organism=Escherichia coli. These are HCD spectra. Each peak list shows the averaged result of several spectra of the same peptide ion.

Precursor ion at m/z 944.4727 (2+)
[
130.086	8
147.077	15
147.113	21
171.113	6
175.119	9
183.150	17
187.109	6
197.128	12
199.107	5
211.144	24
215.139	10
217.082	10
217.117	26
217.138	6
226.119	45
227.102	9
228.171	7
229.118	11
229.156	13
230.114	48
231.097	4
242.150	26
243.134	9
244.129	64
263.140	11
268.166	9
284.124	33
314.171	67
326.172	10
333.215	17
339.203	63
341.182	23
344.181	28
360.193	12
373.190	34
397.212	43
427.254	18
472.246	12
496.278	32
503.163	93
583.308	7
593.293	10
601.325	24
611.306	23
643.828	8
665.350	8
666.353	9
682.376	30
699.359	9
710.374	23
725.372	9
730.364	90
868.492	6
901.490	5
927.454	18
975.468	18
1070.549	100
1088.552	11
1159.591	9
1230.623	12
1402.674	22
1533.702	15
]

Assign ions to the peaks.
m/z 175.119: y1 +R
m/z 725.372: y6
m/z 975.468: y8 +SY
m/z 1088.552: y9 +L
m/z 1159.591: y10 +A
m/z 1230.623: y11 +A
m/z 1402.674: y13 +GD
m/z 1533.702: y14 +M
m/z 242.150: b3 +AAV
m/z 1070.549: y9-H2O

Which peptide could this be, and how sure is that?
AAVLMGDAALSYHDLNAR
ID confidence: 0.99

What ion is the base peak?
The peak at m/z 1070.549 is assigned to y9-H2O, which represents the last 9 residues (LSYHDLNAR), charge 1+ after loss of water.

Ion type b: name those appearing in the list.
b3.

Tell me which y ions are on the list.
y1, y6, y8, y9, y10, y11, y13 and y14.